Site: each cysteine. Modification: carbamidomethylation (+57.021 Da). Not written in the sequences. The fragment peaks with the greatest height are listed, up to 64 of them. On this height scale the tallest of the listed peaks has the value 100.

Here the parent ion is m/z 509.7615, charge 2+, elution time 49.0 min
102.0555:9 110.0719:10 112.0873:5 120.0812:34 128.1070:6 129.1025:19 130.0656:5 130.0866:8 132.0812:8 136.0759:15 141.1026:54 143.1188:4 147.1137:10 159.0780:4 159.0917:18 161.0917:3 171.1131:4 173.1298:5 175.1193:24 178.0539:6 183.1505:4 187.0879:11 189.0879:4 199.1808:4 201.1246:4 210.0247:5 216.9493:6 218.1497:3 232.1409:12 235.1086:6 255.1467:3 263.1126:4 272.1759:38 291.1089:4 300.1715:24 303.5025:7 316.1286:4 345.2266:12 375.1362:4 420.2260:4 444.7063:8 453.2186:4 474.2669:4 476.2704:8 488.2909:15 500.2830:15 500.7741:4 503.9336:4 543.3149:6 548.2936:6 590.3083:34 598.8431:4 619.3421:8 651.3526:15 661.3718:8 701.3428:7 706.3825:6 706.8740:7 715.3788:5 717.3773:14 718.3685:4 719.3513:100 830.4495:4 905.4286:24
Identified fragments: 175.12 [y1 +R], 232.14 [y2 +G], 345.23 [y3 +I], 476.27 [y4 +M], 590.31 [y5 +N], 719.35 [y6 +E], 905.43 [y7 +W], 453.22 [y7++], 300.17 [b2 +LW], 701.34 [y6-H2O], 444.71 [y7-NH3++], 272.18 [a2], 143.12 [internal IG-CO], 171.11 [internal IG], 316.13 [internal WE], 375.14 [internal ENM], 102.06 [E immonium], 112.09 [R-NH3 immonium], 159.09 [W immonium]
Candidates:
1) LWENMIGR (firm, 99%)
Mods: none | Calculated monoisotopic mass: 1017.5066 Da | Source protein: Metal-dependent carboxypeptidase (KB449_11495, A0ABT6TFI9) | Measured neutral mass: 1017.508 Da

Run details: Species of origin: Cohnella sp. Recorded for this sample: strain: 56 VKM B-36720; genome: JAZDQE000000000; material: culture supernatant (secretome); extract: in-gel tryptic digest. The enzyme used for digestion was trypsin. Instrument = Q Exactive HF; fragmentation = HCD.